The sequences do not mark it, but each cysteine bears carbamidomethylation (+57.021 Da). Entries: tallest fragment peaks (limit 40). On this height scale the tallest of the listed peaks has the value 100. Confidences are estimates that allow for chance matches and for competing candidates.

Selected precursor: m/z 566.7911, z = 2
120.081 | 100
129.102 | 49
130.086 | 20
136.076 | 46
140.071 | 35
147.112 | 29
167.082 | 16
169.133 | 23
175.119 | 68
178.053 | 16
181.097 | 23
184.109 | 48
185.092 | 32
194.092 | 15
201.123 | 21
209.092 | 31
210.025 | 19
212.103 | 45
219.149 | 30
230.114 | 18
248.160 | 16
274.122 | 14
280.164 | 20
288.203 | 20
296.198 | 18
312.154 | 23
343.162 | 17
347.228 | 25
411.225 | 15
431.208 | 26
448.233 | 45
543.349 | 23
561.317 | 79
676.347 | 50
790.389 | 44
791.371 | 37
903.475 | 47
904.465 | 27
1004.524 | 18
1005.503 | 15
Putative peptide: QTLNDICLR [very high]
Chemical formula: C46H81N15O16S; Monoisotopic mass: 1131.5706 Da; Precursor mass error: -2.6 ppm
What each peak is:
y4 561.317
y1 175.119
y5 676.347
y7 903.475
b2-H2O 212.103
y3 448.233
y6 790.389
y3-NH3 431.208
y2 288.203
b2 230.114
y8 1004.524
internal-LND 343.162

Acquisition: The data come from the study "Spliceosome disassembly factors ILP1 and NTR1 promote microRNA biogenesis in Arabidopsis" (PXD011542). Sample species: Arabidopsis thaliana. Recorded for this sample: material: flowers; genotype: ILP1-GFP transgenic; treatment: pull-down with ILP1-GFP bait; extract: GFP-Trap immunoprecipitate. Proteins were proteolysed with trypsin. Which instrument and fragmentation? LTQ Orbitrap Elite and HCD.